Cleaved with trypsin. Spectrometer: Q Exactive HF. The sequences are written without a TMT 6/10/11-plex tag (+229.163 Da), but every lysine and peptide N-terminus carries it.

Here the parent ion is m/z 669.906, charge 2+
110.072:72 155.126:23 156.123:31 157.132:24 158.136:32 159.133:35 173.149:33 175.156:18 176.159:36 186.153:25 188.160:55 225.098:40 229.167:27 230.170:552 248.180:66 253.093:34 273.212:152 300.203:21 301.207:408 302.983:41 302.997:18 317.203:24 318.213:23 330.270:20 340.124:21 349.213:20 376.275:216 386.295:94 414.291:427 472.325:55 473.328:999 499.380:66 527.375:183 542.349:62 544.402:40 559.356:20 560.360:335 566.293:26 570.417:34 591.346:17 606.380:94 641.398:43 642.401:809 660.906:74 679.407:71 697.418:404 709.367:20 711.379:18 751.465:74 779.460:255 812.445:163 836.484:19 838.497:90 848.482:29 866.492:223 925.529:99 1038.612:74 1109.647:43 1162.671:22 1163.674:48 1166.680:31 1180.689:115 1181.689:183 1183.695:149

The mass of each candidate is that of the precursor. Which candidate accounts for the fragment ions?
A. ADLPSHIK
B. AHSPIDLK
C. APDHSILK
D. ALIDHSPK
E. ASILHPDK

D
Number of matched b and y ions: 3 for A, 3 for B, 3 for C, 14 for D and 5 for E.

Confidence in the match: firm, 99%
Assignments: y1 376.275, y2 473.328, y3 560.360, y4 697.418, y4++ 349.213, y5 812.445, y6 925.529, y7 1038.612, b1 301.207, b2 414.291, b3 527.375, b4 642.401, b5 779.460, b6 866.492, y3-H2O 542.349, y4-H2O 679.407, b6-H2O 848.482, a1 273.212, a2 386.295, a3 499.380, a5 751.465, a6 838.497, precursor-H2O++ 660.906, internal HS 225.098, internal DH 253.093, internal DHS 340.124, imm(H) 110.072, intact tag 230.170